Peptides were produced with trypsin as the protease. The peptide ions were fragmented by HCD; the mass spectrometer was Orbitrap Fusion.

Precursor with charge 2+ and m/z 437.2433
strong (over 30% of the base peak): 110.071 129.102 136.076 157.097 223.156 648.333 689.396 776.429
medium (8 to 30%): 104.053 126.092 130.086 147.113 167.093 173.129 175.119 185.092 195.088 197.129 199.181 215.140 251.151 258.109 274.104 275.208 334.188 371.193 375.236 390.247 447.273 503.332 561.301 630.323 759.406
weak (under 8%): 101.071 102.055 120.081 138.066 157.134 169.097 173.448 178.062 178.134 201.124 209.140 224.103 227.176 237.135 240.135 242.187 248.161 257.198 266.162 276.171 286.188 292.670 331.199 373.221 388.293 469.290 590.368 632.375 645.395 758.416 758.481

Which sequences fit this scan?
PSGEISRK
P(correct): 99%

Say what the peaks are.
ion	m/z
y1	147.113
y3	390.247
y4	503.332
y5	632.375
y6	689.396
y7	776.429
b2	185.092
y1-H2O	129.102
y1-NH3	130.086
y2-NH3	286.188
y3-NH3	373.221
y7-H2O	758.416
y7-NH3	759.406
b3-H2O	224.103
a2	157.097
internal SGE	274.104
immonium E	102.055